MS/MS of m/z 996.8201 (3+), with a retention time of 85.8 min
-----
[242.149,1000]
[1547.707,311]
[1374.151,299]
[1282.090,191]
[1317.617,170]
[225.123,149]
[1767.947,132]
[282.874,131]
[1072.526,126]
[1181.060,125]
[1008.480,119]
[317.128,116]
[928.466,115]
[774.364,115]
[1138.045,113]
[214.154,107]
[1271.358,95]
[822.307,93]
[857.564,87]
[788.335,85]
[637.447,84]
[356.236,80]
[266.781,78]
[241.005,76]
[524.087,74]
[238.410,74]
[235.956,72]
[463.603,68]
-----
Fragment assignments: 928.466 = y(8); 1072.526 = y(10); 774.364 = y(14)²⁺; 1181.060 = y(22)²⁺; 1282.090 = y(24)²⁺; 1317.617 = y(25)²⁺; 1374.151 = y(26)²⁺; 242.149 = b(2); 225.123 = b(2)-NH3; 214.154 = a(2)
Proposed sequence: IQIASDSGGMLDRPC(+57.02)TLTGSPENIEQAK (confidence 0.90)
Elemental formula: C123H206N36O46S2
Monoisotopic mass: 2987.4328 Da
Bond coverage: 7 of 27
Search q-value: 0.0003
Protein match: Far upstream element (FUSE) binding protein 3 (FUBP3, A0A671YPZ9)
Protein positions: 104-131
Taxon: Sparus aurata
Neutral mass: 2987.438 Da

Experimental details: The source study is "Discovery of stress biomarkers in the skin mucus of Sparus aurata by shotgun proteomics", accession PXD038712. Organism of origin: Sparus aurata. Skin mucus diluted, solubilised with DTT/EDTA buffer, cleaned up with a 2D clean-up kit, SP3 preparation, trypsin/LysC digestion; nanoLC C18 (50 cm) on Q Exactive, positive DDA top-10 HCD. Sample conditions: material: skin mucus; treatment: hypoxia. The proteins were cleaved with trypsin. Which instrument? Q Exactive.